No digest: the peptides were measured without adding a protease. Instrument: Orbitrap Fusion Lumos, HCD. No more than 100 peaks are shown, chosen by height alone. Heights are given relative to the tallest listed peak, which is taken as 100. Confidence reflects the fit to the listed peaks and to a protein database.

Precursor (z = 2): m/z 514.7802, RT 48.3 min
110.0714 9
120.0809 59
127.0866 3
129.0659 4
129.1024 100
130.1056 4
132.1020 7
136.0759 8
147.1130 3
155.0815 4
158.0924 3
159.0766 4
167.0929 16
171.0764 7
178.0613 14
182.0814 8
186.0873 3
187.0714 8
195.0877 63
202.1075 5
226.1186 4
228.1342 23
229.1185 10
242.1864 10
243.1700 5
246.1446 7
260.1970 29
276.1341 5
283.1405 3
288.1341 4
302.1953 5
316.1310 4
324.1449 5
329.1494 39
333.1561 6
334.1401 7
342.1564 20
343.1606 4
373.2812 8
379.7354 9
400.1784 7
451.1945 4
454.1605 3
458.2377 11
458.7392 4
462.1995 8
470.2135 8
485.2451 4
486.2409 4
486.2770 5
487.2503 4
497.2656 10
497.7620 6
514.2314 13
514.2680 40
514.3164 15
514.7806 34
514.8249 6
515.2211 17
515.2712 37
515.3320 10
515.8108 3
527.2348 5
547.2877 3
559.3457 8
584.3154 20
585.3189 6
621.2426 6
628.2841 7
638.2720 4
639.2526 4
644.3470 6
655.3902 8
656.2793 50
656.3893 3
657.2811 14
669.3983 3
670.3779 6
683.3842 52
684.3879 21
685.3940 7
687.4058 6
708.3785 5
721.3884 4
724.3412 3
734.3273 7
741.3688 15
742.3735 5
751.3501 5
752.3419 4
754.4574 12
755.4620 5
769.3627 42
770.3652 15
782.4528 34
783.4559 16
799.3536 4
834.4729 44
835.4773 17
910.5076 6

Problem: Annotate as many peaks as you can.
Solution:
  132.10 y1+ +L
  260.20 y2+ +K
  373.28 y3+ +I
  559.35 y5+ +GE
  687.41 y6+ +Q
  834.47 y7+ +F
  195.09 b2+ +GH
  342.16 b3+ +F
  470.21 b4+ +Q
  527.23 b5+ +G
  656.28 b6+ +E
  769.36 b7+ +I
  242.19 y2-H2O+
  243.17 y2-NH3+
  669.40 y6-H2O+
  670.38 y6-NH3+
  324.14 b3-H2O+
  638.27 b6-H2O+
  639.25 b6-NH3+
  751.35 b7-H2O+
  752.34 b7-NH3+
  167.09 a2+
  628.28 a6+
  741.37 a7+
  514.78 prec++
  158.09 QG-CO internal
  159.08 GE-CO internal
  186.09 QG internal
  187.07 GE internal
  276.13 FQ internal
  333.16 FQG internal
  462.20 FQGE internal
  110.07 imm. H
  120.08 imm. F
  343.16 b3+ isotope
  657.28 b6+ isotope
  742.37 a7+ isotope
  770.37 b7+ isotope
  835.48 y7+ isotope

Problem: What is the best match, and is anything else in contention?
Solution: GHFQGEIKL
Probability: 99%
Also possible: none

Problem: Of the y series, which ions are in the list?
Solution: y1, y2, y3, y5, y6 and y7.